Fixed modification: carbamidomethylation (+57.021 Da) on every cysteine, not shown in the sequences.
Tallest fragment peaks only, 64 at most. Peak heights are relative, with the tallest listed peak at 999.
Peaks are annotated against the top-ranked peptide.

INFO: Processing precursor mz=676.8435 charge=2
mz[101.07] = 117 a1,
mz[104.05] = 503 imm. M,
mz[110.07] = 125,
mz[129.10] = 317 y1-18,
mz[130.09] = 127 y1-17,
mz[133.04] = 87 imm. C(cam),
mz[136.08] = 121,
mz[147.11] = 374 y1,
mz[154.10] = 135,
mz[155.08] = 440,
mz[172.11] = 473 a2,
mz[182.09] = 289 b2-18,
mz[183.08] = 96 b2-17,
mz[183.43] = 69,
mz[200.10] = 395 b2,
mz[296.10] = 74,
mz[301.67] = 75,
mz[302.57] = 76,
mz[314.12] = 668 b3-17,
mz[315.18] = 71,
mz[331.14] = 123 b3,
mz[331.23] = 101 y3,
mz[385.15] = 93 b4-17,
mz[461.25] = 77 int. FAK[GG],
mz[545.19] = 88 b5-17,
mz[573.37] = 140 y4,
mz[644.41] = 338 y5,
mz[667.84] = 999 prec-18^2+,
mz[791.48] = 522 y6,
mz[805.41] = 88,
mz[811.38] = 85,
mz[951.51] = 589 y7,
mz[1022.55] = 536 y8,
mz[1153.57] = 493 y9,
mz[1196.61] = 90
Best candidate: QAMACFAK[GG]ALK (prob. 0.99)
Mods: a diglycine remnant of ubiquitin on K8
Molecular formula: C58H97N17O16S2
Share of listed intensity explained: 84%
Cleavages seen: 8 of 10
Protein's organism: Mus musculus
Measured neutral mass: 1351.672 Da
Order not shown by the fragments: Q1-A2, A9-L10

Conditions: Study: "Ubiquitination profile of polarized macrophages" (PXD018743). The sample is from Mus musculus. Recorded for this sample: material: macrophages; treatment: lipopolysaccharide; extract: K-ε-GG ubiquitin remnant peptide enrichment. Digestion enzyme: trypsin. Instrument: Q Exactive; fragmentation: HCD.